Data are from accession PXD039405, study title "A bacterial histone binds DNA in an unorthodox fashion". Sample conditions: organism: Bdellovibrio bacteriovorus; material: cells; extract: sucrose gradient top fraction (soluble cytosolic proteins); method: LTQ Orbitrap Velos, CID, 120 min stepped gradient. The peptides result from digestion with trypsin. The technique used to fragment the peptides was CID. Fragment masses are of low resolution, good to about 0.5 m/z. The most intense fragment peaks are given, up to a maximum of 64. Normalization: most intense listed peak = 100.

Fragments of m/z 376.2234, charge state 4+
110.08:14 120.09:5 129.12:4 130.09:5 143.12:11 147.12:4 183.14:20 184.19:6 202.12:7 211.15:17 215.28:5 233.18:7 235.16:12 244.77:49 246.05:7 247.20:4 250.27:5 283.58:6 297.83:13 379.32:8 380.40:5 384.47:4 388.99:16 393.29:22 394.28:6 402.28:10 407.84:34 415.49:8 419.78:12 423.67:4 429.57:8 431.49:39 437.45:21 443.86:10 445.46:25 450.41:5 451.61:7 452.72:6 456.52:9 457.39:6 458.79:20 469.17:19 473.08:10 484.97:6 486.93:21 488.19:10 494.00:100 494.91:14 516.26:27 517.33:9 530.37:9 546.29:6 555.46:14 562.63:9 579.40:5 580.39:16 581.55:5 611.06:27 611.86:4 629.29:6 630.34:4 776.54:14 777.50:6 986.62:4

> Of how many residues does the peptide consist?
13 amino acid residues.

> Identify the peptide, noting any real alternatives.
PLAPHPLFVHFVK, 0.99

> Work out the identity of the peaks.
H immonium	110.08
F immonium	120.09
y1-H2O	129.12
y1-NH3	130.09
y1	147.12
a2	183.14
b2	211.15
y2	246.05
b4	379.32
y6++	388.99
y3	393.29
y3 iso1	394.28
y10+++	407.84
b11+++	419.78
y11+++	431.49
b8++	437.45
y7++	445.46
y12+++	469.17
b9++	486.93
y8++	494.00
b5	516.26
b5 iso1	517.33
y4	530.37
b10++	555.46
y9++	562.63
y10++	611.06
y6	776.54
y6 iso1	777.50
y8	986.62

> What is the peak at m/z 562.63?
The peak at m/z 562.63 is y9++: the last 9 residues (HPLFVHFVK), charge 2+.

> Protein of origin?
CTP synthase (pyrG, Q6MPP0, Bdellovibrio bacteriovorus), residues 516 to 528.

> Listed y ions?
y1, y2, y3, y4, y6, y7, y8, y9, y10, y11 and y12.